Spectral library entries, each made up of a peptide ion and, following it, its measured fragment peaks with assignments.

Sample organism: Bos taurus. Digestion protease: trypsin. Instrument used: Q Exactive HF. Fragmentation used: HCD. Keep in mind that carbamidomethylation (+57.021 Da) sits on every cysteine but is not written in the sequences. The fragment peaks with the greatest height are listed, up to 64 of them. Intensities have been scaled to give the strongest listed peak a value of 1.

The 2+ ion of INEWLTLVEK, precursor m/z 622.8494
• 110.071 → 0.16,
• 115.050 → 0.12,
• 120.081 → 0.24,
• 129.102 → 0.12 "y1-H2O",
• 130.086 → 0.08 "y1-NH3",
• 136.075 → 0.07,
• 147.113 → 0.22 "y1",
• 157.061 → 0.42,
• 157.134 → 0.28,
• 159.091 → 0.18 "Imm-W",
• 175.071 → 0.37,
• 175.118 → 0.08,
• 183.113 → 0.13,
• 185.092 → 0.09,
• 185.128 → 0.17,
• 187.144 → 0.35,
• 200.138 → 0.09 "a2",
• 203.066 → 1.00,
• 203.105 → 0.08,
• 211.108 → 0.11 "b2-NH3",
• 213.086 → 0.21,
• 215.139 → 0.24,
• 228.101 → 0.10,
• 228.136 → 0.31 "b2",
• 231.097 → 0.11,
• 243.133 → 0.19,
• 244.092 → 0.14,
• 258.145 → 0.10 "y2-H2O",
• 270.108 → 0.11,
• 272.163 → 0.07,
• 274.103 → 0.72,
• 276.157 → 0.11 "y2",
• 278.153 → 0.18,
• 326.170 → 0.12,
• 341.181 → 0.10,
• 344.181 → 0.09,
• 357.177 → 0.12 "b3",
• 375.223 → 0.12 "y3",
• 383.196 → 0.11,
• 488.308 → 0.10 "y4",
• 498.231 → 0.16,
• 512.249 → 0.08,
• 543.242 → 0.08,
• 569.275 → 0.48,
• 589.354 → 0.26 "y5",
• 625.822 → 0.08,
• 626.318 → 0.08,
• 676.346 → 0.07,
• 702.436 → 0.33 "y6",
• 706.327 → 0.18,
• 731.866 → 0.07,
• 732.351 → 0.10,
• 803.364 → 0.10,
• 820.374 → 0.25,
• 860.411 → 0.12,
• 861.494 → 0.10,
• 888.520 → 0.23 "y7",
• 933.460 → 0.21,
• 1017.558 → 0.19 "y8",
• 1080.516 → 0.10,
• 1120.525 → 0.09,
• 1131.601 → 0.16 "y9",
• 1137.546 → 0.44,
• 1250.636 → 0.12
Posterior probability: 0.99